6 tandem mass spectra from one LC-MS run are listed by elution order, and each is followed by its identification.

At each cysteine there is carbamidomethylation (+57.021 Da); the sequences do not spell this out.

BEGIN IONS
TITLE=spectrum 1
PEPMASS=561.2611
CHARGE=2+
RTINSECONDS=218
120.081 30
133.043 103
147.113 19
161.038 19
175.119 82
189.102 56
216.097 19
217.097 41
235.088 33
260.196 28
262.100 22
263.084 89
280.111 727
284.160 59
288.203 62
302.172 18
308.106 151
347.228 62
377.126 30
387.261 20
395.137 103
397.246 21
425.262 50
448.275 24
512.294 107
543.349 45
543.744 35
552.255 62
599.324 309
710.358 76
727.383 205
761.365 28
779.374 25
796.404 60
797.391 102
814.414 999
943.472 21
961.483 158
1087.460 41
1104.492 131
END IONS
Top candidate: CFSQSSHLR
Confidence in the match: confident
Alternative assignments: none in contention
Precursor error: -0.7 ppm | Matched intensity: 81%
Explained peaks: 120.081 = Imm-F, 133.043 = a1, 175.119 = y1, 216.097 = int. SQ, 280.111 = a2, 288.203 = y2, 308.106 = b2, 377.126 = b3-H2O, 395.137 = b3, 425.262 = y3, 512.294 = y4, 552.255 = parent-H2O++, 599.324 = y5, 710.358 = y6-NH3, 727.383 = y6, 796.404 = y7-H2O, 797.391 = y7-NH3, 814.414 = y7, 943.472 = y8-H2O, 961.483 = y8

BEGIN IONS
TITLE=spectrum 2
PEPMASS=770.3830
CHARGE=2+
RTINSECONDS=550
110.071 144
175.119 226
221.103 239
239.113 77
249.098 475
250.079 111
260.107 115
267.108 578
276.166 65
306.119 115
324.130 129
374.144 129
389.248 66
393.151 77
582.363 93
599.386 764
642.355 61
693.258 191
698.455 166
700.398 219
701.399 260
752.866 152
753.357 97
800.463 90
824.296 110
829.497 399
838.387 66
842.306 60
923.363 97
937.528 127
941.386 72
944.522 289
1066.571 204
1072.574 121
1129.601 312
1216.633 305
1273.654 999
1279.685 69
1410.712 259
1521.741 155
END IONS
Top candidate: EHGSGQDMVPILTR
Confidence in the match: confident
Alternative assignments: none in contention
Precursor error: +0.2 ppm | Matched intensity: 74%
Explained peaks: 110.071 = Imm-H, 175.119 = y1, 239.113 = a2, 249.098 = b2-H2O, 267.108 = b2, 276.166 = y2, 306.119 = b3-H2O, 324.130 = b3, 389.248 = y3, 393.151 = b4-H2O, 582.363 = y5-NH3, 599.386 = y5, 693.258 = b7-H2O, 698.455 = y6, 824.296 = b8-H2O, 829.497 = y7, 842.306 = b8, 923.363 = b9-H2O, 944.522 = y8, 1072.574 = y9, 1129.601 = y10, 1216.633 = y11, 1273.654 = y12, 1410.712 = y13

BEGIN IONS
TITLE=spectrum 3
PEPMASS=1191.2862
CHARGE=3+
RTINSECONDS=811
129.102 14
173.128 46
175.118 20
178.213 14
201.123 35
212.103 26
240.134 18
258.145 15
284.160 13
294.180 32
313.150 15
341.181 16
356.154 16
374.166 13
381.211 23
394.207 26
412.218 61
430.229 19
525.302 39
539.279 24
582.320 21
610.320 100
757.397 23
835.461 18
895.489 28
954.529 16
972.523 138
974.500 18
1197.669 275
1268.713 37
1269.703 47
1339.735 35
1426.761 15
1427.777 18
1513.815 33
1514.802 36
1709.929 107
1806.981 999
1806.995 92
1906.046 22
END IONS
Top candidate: TVGTALSSSGMTSIATNSVPPVSSAAPKPTSWAAIAR
Confidence in the match: fairly confident
Alternative assignments: none in contention
Precursor error: +0.4 ppm | Matched intensity: 81%
Explained peaks: 173.128 = a2, 175.118 = y1, 201.123 = b2, 240.134 = b3-H2O, 258.145 = b3, 284.160 = int. SVP, 294.180 = int. VPP, 341.181 = b4-H2O, 374.166 = int. ATNS, 381.211 = int. SVPP, 412.218 = b5-H2O, 430.229 = b5, 525.302 = b6-H2O, 539.279 = int. PPVSSA, 895.489 = y18-NH3++, 972.523 = y9, 1197.669 = y11, 1268.713 = y12, 1339.735 = y13, 1426.761 = y14, 1513.815 = y15, 1709.929 = y17, 1806.981 = y18, 1906.046 = y19

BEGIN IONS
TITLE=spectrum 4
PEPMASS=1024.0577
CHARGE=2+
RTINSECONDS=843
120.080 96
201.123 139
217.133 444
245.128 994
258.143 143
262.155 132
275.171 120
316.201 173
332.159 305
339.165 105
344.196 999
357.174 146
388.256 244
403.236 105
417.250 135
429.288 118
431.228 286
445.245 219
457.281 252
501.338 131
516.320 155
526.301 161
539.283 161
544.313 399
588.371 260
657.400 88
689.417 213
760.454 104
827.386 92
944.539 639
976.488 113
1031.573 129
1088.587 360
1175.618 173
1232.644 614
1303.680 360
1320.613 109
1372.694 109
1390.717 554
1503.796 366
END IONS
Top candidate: LSPFVLSAGSGSPSATSILQK
Confidence in the match: confident
Alternative assignments: none in contention
Precursor error: +0.6 ppm | Matched intensity: 89%
Explained peaks: 120.080 = Imm-F, 201.123 = b2, 217.133 = int. PF-CO, 245.128 = int. PF, 258.143 = y2-NH3, 275.171 = y2, 332.159 = int. SPF, 344.196 = int. PFV, 357.174 = int. PSAT, 388.256 = y3, 417.250 = a4, 431.228 = int. SPFV, 445.245 = b4, 457.281 = int. PFVL, 501.338 = y4, 516.320 = a5, 526.301 = b5-H2O, 544.313 = b5, 588.371 = y5, 657.400 = b6, 689.417 = y6, 760.454 = y7, 944.539 = y9, 1031.573 = y10, 1088.587 = y11, 1175.618 = y12, 1232.644 = y13, 1303.680 = y14, 1372.694 = y15-H2O, 1390.717 = y15, 1503.796 = y16

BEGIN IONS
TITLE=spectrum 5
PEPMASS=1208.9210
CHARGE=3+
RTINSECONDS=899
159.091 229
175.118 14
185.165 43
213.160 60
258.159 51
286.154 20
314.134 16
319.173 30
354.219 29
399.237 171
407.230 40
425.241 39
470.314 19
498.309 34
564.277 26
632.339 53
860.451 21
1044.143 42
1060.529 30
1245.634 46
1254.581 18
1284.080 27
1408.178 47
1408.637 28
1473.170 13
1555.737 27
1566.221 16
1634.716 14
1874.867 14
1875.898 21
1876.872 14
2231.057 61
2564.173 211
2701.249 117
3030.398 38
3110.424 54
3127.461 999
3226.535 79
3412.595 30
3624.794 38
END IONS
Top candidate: LVWVPSELHGFEAAALRDEGEEEAEVELAESGR
Confidence in the match: fairly confident
Alternative assignments: none in contention
Precursor error: +0.9 ppm | Matched intensity: 84%
Explained peaks: 159.091 = Imm-W, 175.118 = y1, 185.165 = a2, 213.160 = b2, 258.159 = int. VW-CO, 286.154 = int. VW, 314.134 = int. PSE, 319.173 = y3, 399.237 = b3, 470.314 = a4, 498.309 = b4, 564.277 = int. PSELH, 632.339 = y6, 860.451 = y8, 1060.529 = y10, 1555.737 = y29-NH3++, 2231.057 = y21, 2564.173 = y24, 2701.249 = y25, 3030.398 = y28, 3110.424 = y29-NH3, 3127.461 = y29, 3226.535 = y30, 3412.595 = y31

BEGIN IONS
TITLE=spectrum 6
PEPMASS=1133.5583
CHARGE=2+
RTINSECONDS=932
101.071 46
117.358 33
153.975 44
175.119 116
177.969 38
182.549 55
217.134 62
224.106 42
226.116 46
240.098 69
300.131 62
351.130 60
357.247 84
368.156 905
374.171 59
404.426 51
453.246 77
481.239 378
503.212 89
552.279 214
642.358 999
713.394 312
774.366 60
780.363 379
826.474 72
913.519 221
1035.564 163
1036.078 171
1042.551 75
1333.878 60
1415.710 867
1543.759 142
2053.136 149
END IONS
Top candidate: [Gln->pyro-Glu]-QQQLAGNGAPFEESLAPLQER
Confidence in the match: confident
Alternative assignments: none in contention
Precursor error: -0.2 ppm | Matched intensity: 83%
Explained peaks: 101.071 = Imm-Q, 175.119 = y1, 240.098 = b2, 300.131 = int. AGNG, 351.130 = b3-NH3, 368.156 = b3, 374.171 = int. PFE, 453.246 = a4, 481.239 = b4, 503.212 = int. PFEE, 552.279 = b5, 642.358 = y5, 713.394 = y6, 780.363 = b8, 826.474 = y7, 913.519 = y8, 1042.551 = y9, 1415.710 = y12, 1543.759 = y14

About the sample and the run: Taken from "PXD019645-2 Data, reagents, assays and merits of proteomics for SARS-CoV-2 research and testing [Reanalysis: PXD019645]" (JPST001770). The proteins were cleaved with trypsin. The instrument in this experiment was Orbitrap Fusion Lumos.